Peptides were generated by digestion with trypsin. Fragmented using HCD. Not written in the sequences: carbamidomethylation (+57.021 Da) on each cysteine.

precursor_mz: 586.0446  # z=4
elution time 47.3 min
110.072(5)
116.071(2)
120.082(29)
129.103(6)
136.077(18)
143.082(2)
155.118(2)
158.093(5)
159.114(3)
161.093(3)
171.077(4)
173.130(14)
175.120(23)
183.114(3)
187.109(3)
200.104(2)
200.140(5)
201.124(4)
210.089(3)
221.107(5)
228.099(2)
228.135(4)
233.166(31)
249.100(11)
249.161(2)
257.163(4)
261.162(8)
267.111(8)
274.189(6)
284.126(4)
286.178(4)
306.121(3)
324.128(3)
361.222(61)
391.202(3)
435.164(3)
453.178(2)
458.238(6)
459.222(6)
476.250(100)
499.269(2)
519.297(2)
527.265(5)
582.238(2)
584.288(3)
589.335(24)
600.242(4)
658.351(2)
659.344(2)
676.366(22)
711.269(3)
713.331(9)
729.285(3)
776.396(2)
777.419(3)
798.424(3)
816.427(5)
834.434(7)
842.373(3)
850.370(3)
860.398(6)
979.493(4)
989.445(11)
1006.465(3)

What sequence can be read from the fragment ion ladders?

Precursor m/z = 586.0446, charge = 4+, neutral mass = 2340.149 Da.

y series, read from the C-terminus, starting from water plus a proton (19.018):
y1 175.120: +156.102 = R
y2 274.189: +99.069 = V
y3 361.222: +87.033 = S
y4 476.250: +115.028 = D
y5 589.335: +113.085 = L/I
y6 676.366: +87.031 = S
y7 777.419: +101.053 = T
y8 834.434: +57.015 = G
Difference between MH+ and the last y ion: 1506.72 = an open gap

Start at 1.007 (a proton) and follow the b series from the N-terminus:
b2 261.162: +260.155 = perhaps F + L/I (order unknown)
b4 527.265: +266.103 = perhaps E + H (order unknown)
b5 584.288: +57.023 = G
b6 713.331: +129.043 = E
b7 860.398: +147.067 = F
b8 989.445: +129.047 = E

The complement of y 834.434 lies 518.28 from b 989.445: an open gap

Result: (260.155 Da)(266.103 Da)GEFE(518.28 Da)GTSLDSVR, incomplete where a mass is shown. Mass does not tell L from I, so L stands for either.

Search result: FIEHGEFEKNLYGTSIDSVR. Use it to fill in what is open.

260.155: FI, 260.152 by calculation
266.103: EH, 266.102 by calculation
518.28: KNLY, 518.285 by calculation
Its calculated mass is 2340.139 Da, and the precursor gives 2340.149.

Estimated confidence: very high
Peak labels: 110.072 = imm(H), 120.082 = imm(F), 136.077 = imm(Y), 158.093 = y1-NH3, 159.114 = int SV-CO, 173.130 = int SI-CO, 175.120 = y1, 183.114 = int SI-H2O, 187.109 = int SV, 200.140 = int NL-CO, 201.124 = int SI, 228.135 = int NL, 233.166 = a2, 249.100 = int EH-H2O, 257.163 = y2-NH3, 261.162 = b2, 267.111 = int EH, 274.189 = y2, 361.222 = y3, 391.202 = int NLY, 453.178 = int EHGE, 458.238 = y4-H2O, 459.222 = y4-NH3, 476.250 = y4, 499.269 = a4, 519.297 = int KNLY, 527.265 = b4, 584.288 = b5, 589.335 = y5, 658.351 = y6-H2O, 659.344 = y6-NH3, 676.366 = y6, 713.331 = b6, 777.419 = y7, 816.427 = y8-H2O, 834.434 = y8, 860.398 = b7, 979.493 = y9-H2O, 989.445 = b8